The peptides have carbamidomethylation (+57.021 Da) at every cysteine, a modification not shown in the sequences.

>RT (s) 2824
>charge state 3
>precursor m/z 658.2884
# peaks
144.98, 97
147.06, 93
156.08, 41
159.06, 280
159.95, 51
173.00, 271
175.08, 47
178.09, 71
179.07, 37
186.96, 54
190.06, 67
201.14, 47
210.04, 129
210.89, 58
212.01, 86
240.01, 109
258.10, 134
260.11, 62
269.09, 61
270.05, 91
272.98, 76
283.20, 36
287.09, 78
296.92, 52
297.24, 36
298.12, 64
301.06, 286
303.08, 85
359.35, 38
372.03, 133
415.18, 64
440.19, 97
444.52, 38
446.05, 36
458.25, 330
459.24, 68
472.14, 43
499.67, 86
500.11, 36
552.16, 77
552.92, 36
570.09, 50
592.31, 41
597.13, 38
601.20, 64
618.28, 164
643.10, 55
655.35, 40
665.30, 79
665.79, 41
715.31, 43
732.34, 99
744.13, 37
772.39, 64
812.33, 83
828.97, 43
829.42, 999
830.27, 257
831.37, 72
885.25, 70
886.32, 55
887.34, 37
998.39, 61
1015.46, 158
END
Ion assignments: 159.06: a2; 175.08: y1; 186.96: b2; 440.19: y4; 499.67: y9^2; 772.39: y7; 998.39: y9
Rank 1: EGLEAEECGILDGCAHGR
Confidence in the match: 0.55

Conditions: Digested with trypsin. How were the ions fragmented? By HCD. Expect fragment mass errors of up to 0.5 m/z.